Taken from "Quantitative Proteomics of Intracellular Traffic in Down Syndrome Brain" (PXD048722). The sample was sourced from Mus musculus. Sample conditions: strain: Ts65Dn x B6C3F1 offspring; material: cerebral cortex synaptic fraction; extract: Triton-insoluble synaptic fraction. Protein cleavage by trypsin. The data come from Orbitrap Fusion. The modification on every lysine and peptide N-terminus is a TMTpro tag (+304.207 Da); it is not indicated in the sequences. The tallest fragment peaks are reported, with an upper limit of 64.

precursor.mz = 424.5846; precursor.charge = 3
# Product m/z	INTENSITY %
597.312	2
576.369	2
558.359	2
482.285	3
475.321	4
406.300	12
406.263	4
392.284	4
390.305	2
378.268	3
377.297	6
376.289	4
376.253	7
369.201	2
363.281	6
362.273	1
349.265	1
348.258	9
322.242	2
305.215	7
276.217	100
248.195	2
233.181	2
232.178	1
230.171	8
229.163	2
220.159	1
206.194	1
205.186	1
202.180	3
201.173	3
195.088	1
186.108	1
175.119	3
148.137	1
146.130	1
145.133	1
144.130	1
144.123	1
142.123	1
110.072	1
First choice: AVTVDLGHR (prob. 99%)
Mods: only the fixed ones; Elemental formula: C49[13C]7H95N15[15N]2O16; Precursor error: +0.1 ppm; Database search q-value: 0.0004
Fragment assignments: immonium H at 110.07 | y1 at 175.12 | cleaved tag at 305.22 | a1 at 348.26 | y3 at 369.20 | b1 at 376.25 | b2 at 475.32 | y4 at 482.29 | b3-H2O at 558.36 | b3 at 576.37 | y5 at 597.31